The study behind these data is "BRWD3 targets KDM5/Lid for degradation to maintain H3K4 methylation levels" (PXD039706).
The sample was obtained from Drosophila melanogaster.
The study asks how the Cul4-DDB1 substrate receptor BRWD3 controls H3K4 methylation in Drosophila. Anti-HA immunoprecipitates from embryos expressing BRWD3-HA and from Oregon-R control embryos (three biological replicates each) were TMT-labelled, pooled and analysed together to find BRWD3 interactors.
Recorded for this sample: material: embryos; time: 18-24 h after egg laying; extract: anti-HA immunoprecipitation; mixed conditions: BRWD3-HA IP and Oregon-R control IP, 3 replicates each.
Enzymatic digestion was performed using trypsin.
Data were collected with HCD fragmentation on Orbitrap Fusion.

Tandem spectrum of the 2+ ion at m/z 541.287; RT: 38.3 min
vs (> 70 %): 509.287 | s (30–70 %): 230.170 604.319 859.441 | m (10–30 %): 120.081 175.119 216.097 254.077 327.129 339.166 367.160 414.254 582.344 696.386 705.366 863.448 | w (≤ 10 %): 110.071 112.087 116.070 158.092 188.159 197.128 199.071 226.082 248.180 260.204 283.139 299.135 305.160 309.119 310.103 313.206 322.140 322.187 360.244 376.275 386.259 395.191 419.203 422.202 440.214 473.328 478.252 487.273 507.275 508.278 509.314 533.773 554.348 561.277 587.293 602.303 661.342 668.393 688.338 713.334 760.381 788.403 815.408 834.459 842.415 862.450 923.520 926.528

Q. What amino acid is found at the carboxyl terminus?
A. It is arginine (R).

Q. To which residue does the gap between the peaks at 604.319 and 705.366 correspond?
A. A residue mass of 101.048, that of threonine (T), matches the observed gap of 101.047.

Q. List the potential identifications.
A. [+229.1629]-M[+15.9949]TPANFR
Confidence: 0.99

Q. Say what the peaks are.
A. 175.119 [y1 +R] | 322.187 [y2 +F] | 604.319 [y5 +PAN] | 705.366 [y6 +T] | 478.252 [b2 +[+229.1629]-M[+15.9949]T] | 760.381 [b5 +PAN] | 158.092 [y1-NH3] | 305.160 [y2-NH3] | 419.203 [y3-NH3] | 587.293 [y5-NH3] | 688.338 [y6-NH3] | 414.254 [b2-CH4SO] | 582.344 [b4-CH4SO] | 696.386 [b5-CH4SO] | 509.287 [prec-CH4SO++] | 283.139 [PAN internal] | 112.087 [R-NH3 immonium] | 120.081 [F immonium] | 230.170 [whole tag]

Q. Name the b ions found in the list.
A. b2 and b5.

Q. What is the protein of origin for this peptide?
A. Serine protease ndl (ndl, P98159), residues 740 to 746.

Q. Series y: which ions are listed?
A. y1, y2, y5 and y6.